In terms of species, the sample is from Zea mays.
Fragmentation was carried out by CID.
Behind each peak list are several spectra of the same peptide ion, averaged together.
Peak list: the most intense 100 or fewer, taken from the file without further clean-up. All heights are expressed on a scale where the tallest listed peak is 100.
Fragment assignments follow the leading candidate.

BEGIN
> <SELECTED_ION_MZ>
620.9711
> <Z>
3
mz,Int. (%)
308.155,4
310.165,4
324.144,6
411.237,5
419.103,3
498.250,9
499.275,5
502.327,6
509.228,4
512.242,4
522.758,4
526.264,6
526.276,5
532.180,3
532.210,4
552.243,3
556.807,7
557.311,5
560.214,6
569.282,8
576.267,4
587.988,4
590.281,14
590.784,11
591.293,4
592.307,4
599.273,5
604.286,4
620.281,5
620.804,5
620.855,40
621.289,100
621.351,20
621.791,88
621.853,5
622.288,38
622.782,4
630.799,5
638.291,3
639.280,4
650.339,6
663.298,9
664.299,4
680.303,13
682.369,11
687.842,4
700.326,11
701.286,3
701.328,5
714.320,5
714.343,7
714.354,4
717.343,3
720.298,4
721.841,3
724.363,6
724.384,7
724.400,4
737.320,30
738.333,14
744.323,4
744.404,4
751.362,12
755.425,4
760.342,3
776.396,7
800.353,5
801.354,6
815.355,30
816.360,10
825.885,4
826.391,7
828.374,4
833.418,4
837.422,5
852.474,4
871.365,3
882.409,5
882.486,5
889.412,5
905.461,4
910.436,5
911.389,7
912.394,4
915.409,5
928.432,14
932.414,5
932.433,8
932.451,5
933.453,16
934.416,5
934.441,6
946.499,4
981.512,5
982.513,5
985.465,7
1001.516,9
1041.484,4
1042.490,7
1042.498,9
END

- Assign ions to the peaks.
  411.237 [y3]; 526.276 [y4]; 700.326 [y6]; 815.355 [y7]; 928.432 [y8]; 324.144 [b2]; 552.243 [b4]; 680.303 [b5]; 737.320 [b6]; 933.453 [b8]; 509.228 [y4-NH3]; 910.436 [y8-H2O]; 911.389 [y8-NH3]; 760.342 [y14-H2O++]; 663.298 [b5-NH3]; 720.298 [b6-NH3]; 915.409 [b8-H2O]; 905.461 [a8]; 664.299 [b5-NH3 iso1]; 701.328 [y6 iso1]; 738.333 [b6 iso1]; 816.360 [y7 iso1]; 912.394 [y8-NH3 iso1]

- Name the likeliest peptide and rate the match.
  - HWDLQGPVIDSSDVHR [99%]

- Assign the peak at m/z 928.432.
  Ion y8 is the peak at m/z 928.432: the last 8 residues (IDSSDVHR), charge 1+.

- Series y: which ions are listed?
  y3, y4, y6, y7 and y8.